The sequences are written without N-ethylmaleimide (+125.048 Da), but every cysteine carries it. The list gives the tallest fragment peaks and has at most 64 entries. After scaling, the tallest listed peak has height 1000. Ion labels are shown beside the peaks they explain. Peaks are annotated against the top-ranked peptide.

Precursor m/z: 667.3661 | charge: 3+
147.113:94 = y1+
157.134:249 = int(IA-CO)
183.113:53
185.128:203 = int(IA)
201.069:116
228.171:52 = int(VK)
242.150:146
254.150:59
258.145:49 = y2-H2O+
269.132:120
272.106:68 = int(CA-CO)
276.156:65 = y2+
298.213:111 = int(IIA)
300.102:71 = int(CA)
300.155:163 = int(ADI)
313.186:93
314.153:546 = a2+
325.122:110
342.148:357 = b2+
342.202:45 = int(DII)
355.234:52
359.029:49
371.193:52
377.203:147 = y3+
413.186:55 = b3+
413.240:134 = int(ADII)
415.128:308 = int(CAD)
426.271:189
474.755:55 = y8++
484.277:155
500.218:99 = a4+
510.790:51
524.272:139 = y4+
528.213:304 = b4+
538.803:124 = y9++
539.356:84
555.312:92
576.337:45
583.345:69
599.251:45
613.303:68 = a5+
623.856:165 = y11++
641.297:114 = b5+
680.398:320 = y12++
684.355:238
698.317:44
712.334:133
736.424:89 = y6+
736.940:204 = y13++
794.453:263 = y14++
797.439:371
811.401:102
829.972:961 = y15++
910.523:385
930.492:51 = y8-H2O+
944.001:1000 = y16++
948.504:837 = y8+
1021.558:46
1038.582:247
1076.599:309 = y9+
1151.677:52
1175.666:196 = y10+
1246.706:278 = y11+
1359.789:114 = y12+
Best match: ICADIIAVKPDLVFTEK
Estimated confidence: near certain, 99%
Mods: only the fixed ones; Calculated monoisotopic mass: 1999.0700 Da; Precursor error: +3.2 ppm; Explained intensity: 72%; Protein's organism: Drosophila melanogaster; Order taken from the database: P10-D11, L12-V13

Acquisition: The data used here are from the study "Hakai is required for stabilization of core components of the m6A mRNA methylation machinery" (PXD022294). The sample is from Drosophila melanogaster. Experimental condition: strain: S2R+; material: cells; silac mix: Hakai knockdown (heavy) vs lacZ control knockdown (light), forward. The proteins were cleaved with trypsin. Data were collected with HCD fragmentation on Q Exactive Plus.